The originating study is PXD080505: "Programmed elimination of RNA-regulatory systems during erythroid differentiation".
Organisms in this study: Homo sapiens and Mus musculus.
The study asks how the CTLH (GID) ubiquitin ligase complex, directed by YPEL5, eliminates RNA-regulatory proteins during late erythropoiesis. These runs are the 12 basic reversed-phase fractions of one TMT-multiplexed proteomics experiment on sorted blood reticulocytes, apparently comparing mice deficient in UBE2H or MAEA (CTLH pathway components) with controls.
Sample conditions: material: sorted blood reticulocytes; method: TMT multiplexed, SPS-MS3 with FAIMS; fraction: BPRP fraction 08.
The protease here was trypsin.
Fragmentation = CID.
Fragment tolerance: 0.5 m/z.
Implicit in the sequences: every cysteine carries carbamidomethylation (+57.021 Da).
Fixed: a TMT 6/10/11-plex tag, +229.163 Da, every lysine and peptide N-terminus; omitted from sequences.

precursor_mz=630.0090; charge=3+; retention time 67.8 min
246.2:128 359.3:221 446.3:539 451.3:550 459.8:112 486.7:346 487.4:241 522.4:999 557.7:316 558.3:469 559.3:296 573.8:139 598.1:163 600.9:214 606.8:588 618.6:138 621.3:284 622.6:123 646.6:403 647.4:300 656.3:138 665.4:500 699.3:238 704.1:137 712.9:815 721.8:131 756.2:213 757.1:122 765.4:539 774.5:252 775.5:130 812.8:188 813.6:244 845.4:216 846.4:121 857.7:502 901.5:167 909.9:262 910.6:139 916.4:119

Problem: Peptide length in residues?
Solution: 17 residues in total.

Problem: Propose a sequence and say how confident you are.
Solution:
1. SPDPFGAAAAQSLSLAR: 99%

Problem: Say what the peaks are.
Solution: y2 = 246.2 | y3 = 359.3 | y4 = 446.3 | y6 = 646.6 | y7 = 774.5 | y8 = 845.4 | y9 = 916.4 | b7 = 901.5 | b8++ = 486.7 | b9++ = 522.4 | b10++ = 557.7 | b12++ = 665.4 | b13++ = 721.8 | b14++ = 765.4 | b16++ = 857.7 | b12-H2O++ = 656.3 | b13-H2O++ = 712.9 | y7 13C = 775.5 | y8 13C = 846.4

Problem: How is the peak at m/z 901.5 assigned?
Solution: You are looking at b7 at m/z 901.5, which corresponds to the first 7 residues (SPDPFGA), charge 1+.